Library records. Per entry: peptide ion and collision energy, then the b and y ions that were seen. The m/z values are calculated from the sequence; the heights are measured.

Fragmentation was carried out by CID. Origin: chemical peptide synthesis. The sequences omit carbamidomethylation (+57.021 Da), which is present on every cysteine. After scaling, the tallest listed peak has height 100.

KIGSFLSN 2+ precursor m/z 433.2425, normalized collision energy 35
{133.061, 20} [y1]
{220.093, 52} [y2]
{242.186, 14} [b2]
{299.208, 6} [b3]
{323.700, 7} [b6 2+]
{333.177, 17} [y3]
{367.216, 5} [b7 2+]
{386.240, 20} [b4]
{480.245, 20} [y4]
{533.308, 24} [b5]
{567.277, 10} [y5]
{624.299, 25} [y6]
{646.392, 100} [b6]
{733.424, 82} [b7]

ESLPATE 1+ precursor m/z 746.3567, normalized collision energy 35
{249.108, 8} [y2]
{417.198, 100} [y4]
{498.256, 7} [b5]
{530.282, 13} [y5]
{599.304, 16} [b6]
{617.314, 3} [y6]

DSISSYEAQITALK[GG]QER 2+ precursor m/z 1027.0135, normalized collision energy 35
{304.162, 2} [y2]
{432.220, 14} [y3]
{636.357, 2} [y10 2+]
{653.278, 2} [b6]
{674.358, 47} [y4]
{782.320, 8} [b7]
{787.442, 39} [y5]
{825.926, 6} [y13 2+]
{853.357, 6} [b8]
{858.479, 46} [y6]
{869.442, 12} [y14 2+]
{925.984, 2} [y15 2+]
{959.527, 100} [y7]
{969.500, 22} [y16 2+]
{981.416, 9} [b9]
{1072.611, 51} [y8]
{1094.500, 17} [b10]
{1195.548, 5} [b11]
{1200.670, 38} [y9]
{1266.585, 4} [b12]
{1271.707, 40} [y10]
{1379.669, 6} [b13]
{1400.749, 25} [y11]
{1563.812, 7} [y12]
{1621.807, 5} [b14]
{1650.845, 4} [y13]
{1737.877, 3} [y14]
{1749.865, 2} [b15]
{1878.908, 3} [b16]

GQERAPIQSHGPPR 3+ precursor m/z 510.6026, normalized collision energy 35
{175.119, 13} [y1]
{236.119, 5} [b4 2+]
{271.638, 3} [b5 2+]
{272.172, 11} [y2]
{282.156, 32} [y5 2+]
{315.130, 5} [b3]
{320.164, 8} [b6 2+]
{325.672, 13} [y6 2+]
{369.224, 24} [y3]
{376.706, 18} [b7 2+]
{389.701, 5} [y7 2+]
{426.246, 100} [y4]
{440.735, 21} [b8 2+]
{446.243, 13} [y8 2+]
{471.231, 34} [b4]
{484.251, 82} [b9 2+]
{494.770, 95} [y9 2+]
{530.288, 11} [y10 2+]
{542.268, 8} [b5]
{552.781, 26} [b10 2+]
{563.305, 24} [y5]
{581.292, 29} [b11 2+]
{608.339, 11} [y11 2+]
{629.818, 42} [b12 2+]
{639.321, 8} [b6]
{650.337, 34} [y6]
{672.860, 29} [y12 2+]
{678.344, 8} [b13 2+]
{736.889, 3} [y13 2+]
{752.405, 21} [b7]
{778.395, 8} [y7]
{880.464, 16} [b8]
{891.480, 3} [y8]
{967.496, 11} [b9]

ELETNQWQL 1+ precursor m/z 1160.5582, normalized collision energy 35
{446.240, 7} [y3]
{473.224, 4} [b4]
{574.298, 12} [y4]
{587.267, 5} [b5]
{688.341, 14} [y5]
{715.326, 37} [b6]
{789.389, 23} [y6]
{901.405, 96} [b7]
{918.432, 30} [y7]
{1029.464, 100} [b8]

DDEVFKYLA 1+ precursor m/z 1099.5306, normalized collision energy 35
{459.172, 10} [b4]
{494.297, 3} [y4]
{606.241, 27} [b5]
{641.366, 10} [y5]
{734.336, 7} [b6]
{740.434, 3} [y6]
{869.477, 10} [y7]
{897.399, 67} [b7]
{984.504, 15} [y8]
{1010.483, 100} [b8]

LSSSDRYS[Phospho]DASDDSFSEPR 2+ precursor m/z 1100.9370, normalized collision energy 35
{401.214, 3} [y3]
{488.246, 4} [y4]
{490.214, 3} [b5]
{613.252, 2} [y11 2+]
{625.240, 1} [b11 2+]
{635.315, 6} [y5]
{646.315, 10} [b6]
{722.347, 100} [y6]
{809.379, 18} [b7]
{837.374, 72} [y7]
{856.333, 26} [y14 2+]
{857.317, 18} [b15 2+]
{913.847, 9} [y15 2+]
{952.401, 9} [y8]
{957.363, 4} [y16 2+]
{976.377, 4} [b8]
{1039.433, 14} [y9]
{1044.395, 51} [y18 2+]
{1091.404, 16} [b9]
{1110.470, 54} [y10]
{1162.441, 4} [b10]
{1225.497, 25} [y11]
{1249.473, 3} [b11]
{1364.500, 23} [b12]
{1392.495, 15} [y12]
{1479.527, 33} [b13]
{1566.559, 4} [b14]
{1713.628, 4} [b15]
{1913.719, 3} [y16]
{1929.702, 16} [b17]

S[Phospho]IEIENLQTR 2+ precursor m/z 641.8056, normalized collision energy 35
{276.167, 35} [y2]
{281.090, 14} [b2]
{316.180, 2} [y5 2+]
{380.701, 3} [y6 2+]
{404.225, 48} [y3]
{410.132, 53} [b3]
{437.243, 2} [y7 2+]
{501.764, 16} [y8 2+]
{517.309, 28} [y4]
{523.216, 43} [b4]
{558.306, 2} [y9 2+]
{631.352, 50} [y5]
{652.259, 4} [b5]
{760.395, 100} [y6]
{766.302, 6} [b6]
{873.479, 66} [y7]
{879.386, 11} [b7]
{1002.521, 30} [y8]
{1007.445, 6} [b8]
{1108.492, 5} [b9]

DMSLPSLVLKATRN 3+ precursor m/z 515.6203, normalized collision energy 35
{247.075, 7} [b2]
{334.107, 2} [b3]
{401.251, 2} [y7 2+]
{447.191, 2} [b4]
{549.835, 49} [y10 2+]
{606.377, 7} [y11 2+]
{649.893, 100} [y12 2+]